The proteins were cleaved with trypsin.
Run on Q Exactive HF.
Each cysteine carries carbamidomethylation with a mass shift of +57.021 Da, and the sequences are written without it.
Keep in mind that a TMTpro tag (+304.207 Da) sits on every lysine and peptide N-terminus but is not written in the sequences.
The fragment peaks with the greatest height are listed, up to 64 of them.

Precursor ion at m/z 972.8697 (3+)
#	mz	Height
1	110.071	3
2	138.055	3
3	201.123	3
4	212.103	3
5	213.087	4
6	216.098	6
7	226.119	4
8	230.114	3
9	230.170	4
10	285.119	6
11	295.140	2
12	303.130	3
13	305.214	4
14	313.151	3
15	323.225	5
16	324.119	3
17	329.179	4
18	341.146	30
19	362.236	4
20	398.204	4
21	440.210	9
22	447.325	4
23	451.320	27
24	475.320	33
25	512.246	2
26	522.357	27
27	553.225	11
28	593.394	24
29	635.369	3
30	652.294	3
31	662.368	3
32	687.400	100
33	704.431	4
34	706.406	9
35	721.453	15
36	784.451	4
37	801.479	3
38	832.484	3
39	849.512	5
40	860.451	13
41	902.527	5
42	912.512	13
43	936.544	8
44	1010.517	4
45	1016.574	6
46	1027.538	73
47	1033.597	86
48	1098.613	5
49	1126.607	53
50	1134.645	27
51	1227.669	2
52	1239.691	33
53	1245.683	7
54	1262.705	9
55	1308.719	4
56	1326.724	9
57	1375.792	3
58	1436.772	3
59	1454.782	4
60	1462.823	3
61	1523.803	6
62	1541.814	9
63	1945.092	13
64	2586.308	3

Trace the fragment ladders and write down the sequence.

The precursor ion (m/z 972.8697, charge 3+) has a neutral mass of 2915.587 Da.

y series, reading in from the C-terminus, initial value water plus a proton (19.018):
y1 451.320: +432.302 = K(+304.21)
y2 522.357: +71.037 = A
y3 593.394: +71.037 = A
y4 721.453: +128.059 = Q
y5 849.512: +128.059 = Q
y6 936.544: +87.032 = S
y7 1033.597: +97.053 = P
y8 1134.645: +101.048 = T
y9 1262.705: +128.060 = Q
y10 1375.792: +113.087 = L/I
y11 1462.823: +87.031 = S
Remainder from the last y ion to MH+: 1453.77 = a stretch of undetermined residues

b ions, from the N-terminus, starting at a proton (1.007):
b1 362.236: +361.229 = G with the terminal +304.21
b2 475.320: +113.084 = L/I
b4 687.400: +212.080 = possibly D + P
b5 784.451: +97.051 = P
b6 912.512: +128.061 = Q
b7 1027.538: +115.026 = D
b8 1126.607: +99.069 = V
b9 1239.691: +113.084 = L/I
b10 1326.724: +87.033 = S
b11 1454.782: +128.058 = Q
b12 1541.814: +87.032 = S

Combined: GL{212.080}PQDVLSQSLQTPSQQAAK. These steps give only the mass of each gap. Read L as L or I.

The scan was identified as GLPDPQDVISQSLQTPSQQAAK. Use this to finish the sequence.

PD weighs 212.080, for the gap of 212.080.
Calculated mass 2915.585 Da; observed 2915.587 Da.

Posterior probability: 0.99
Assigned peaks: 687.40 b4; 1033.60 y7; 1027.54 b7; 1126.61 b8; 475.32 b2; 1239.69 b9; 341.15 int. DPQ; 1134.65 y8; 522.36 y2; 451.32 y1; 593.39 y3; 721.45 y4; 912.51 b6; 553.23 int. PDPQD; 1326.72 b10; 1541.81 b12; 1262.71 y9; 936.54 y6; 1245.68 y9-NH3; 1523.80 b12-H2O; 285.12 int. SQS-H2O; 1016.57 y7-NH3; 216.10 int. SQ; 849.51 y5; 1098.61 a8; 362.24 b1; 1454.78 b11; 1010.52 b7-NH3; 704.43 y4-NH3; 226.12 int. PQ; 447.33 a2; 213.09 int. PD; 1308.72 b10-H2O; 784.45 b5; 305.21 intact tag; 303.13 int. SQS; 832.48 y5-NH3; 652.29 int. PDPQDV; 1462.82 y11; 313.15 int. PSQ; 1375.79 y10; 212.10 int. QT-H2O; 230.11 int. QT; 1436.77 b11-H2O; 201.12 int. IS; 295.14 int. PSQ-H2O; 512.25 int. PSQQA